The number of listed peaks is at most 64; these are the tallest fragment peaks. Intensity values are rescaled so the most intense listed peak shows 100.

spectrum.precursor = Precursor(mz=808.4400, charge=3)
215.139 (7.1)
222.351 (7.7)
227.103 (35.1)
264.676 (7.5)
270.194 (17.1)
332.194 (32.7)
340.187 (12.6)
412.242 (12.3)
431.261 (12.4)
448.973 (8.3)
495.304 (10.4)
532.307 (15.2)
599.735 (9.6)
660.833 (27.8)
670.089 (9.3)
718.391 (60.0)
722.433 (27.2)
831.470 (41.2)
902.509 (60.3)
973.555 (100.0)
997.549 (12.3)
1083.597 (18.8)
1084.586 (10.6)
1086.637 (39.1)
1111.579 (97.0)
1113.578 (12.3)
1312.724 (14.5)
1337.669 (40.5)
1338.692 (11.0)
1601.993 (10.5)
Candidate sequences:
1. RIPQNITSSNPEIAAIWTVGQK - very strong
Calculated mass: 2422.2969 Da
Explained intensity: 89%
Bond coverage: 14 of 21
Protein: COP9 signalosome complex subunit 8 (LOC113493498, A0A7E5VG95)
Protein positions: 51-72
Precursor neutral mass: 2422.298 Da
Residues whose order the peaks leave open: R1-I2, P3-Q4, N5-I6, P11-E12, G20-K22
Identified fragments: 215.14 (internal IT), 227.10 (internal PE), 270.19 (b2), 332.19 (y3), 340.19 (internal PEI), 412.24 (b7 2+), 431.26 (y4), 495.30 (b4), 532.31 (y5), 660.83 (b12-NH3 2+), 718.39 (y6), 722.43 (b6), 831.47 (y7), 902.51 (y8), 973.56 (y9), 997.55 (b9), 1083.60 (a10), 1086.64 (y10), 1111.58 (b10), 1312.72 (y12), 1337.67 (b12)

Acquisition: The study covers Spodoptera frugiperda and Trichoplusia ni. The sample: strain: High Five; material: cells; extract: tryptic peptides, high pH reversed-phase prefractionated; method: MaxQuant Andromeda peak list, HCD FTMS. The proteins had been digested by trypsin. Where isotope peaks gave a fragment's charge, it was converted to its singly charged m/z.